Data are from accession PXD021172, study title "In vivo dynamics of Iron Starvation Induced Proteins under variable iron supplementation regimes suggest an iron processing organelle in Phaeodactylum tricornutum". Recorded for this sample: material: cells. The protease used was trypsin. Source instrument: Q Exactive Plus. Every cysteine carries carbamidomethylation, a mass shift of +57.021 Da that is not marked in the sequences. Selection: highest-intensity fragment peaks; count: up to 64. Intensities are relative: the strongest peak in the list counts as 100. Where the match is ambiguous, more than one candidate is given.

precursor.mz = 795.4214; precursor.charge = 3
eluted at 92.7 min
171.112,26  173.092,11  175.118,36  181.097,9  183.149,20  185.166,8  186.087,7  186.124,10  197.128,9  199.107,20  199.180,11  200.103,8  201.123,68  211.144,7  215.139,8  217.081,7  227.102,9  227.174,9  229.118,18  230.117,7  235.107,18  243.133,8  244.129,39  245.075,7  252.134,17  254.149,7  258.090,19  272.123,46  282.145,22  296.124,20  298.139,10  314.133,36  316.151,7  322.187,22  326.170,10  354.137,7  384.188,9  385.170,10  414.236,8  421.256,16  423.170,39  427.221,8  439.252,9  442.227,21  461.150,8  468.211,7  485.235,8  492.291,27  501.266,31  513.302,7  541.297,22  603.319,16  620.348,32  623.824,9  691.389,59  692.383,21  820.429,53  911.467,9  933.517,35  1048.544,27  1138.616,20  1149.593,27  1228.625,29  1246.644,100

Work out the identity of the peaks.
175.118 is y1, 322.187 is y2, 421.256 is y3, 492.291 is y4, 620.348 is y5, 691.389 is y6, 820.429 is y7, 933.517 is y8, 1048.544 is y9, 1149.593 is y10, 1246.644 is y11, 623.824 is y11++, 272.123 is b3, 442.227 is b5, 541.297 is b6, 911.467 is b10, 1138.616 is b12, 603.319 is y5-NH3, 1228.625 is y11-H2O, 244.129 is a3, 414.236 is a5, 513.302 is a6, 171.112 is internal-LG, 181.097 is internal-PT-H2O, 183.149 is internal-LP-CO, 186.087 is internal-AN, 199.107 is internal-PT, 200.103 is internal-AQ, 201.123 is internal-DL-CO, 211.144 is internal-LP, 215.139 is internal-LE-CO, 217.081 is internal-TD, 229.118 is internal-DL, 243.133 is internal-LE, 296.124 is internal-PTD-H2O, 314.133 is internal-PTD, 427.221 is internal-LPTD

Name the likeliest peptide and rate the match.
N[+0.9840]GVLGVLEGANLPTDLEAQAVFR
Confidence in the match: fairly confident
Not ruled out: none in contention

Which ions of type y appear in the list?
y1, y2, y3, y4, y5, y6, y7, y8, y9, y10 and y11.

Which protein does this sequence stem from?
Glutamate dehydrogenase (PHATRDRAFT_13951, B7G3X3), residues 341 to 363.

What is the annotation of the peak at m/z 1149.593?
The ion at m/z 1149.593 is y10, corresponding to the last 10 residues (TDLEAQAVFR), charge 1+.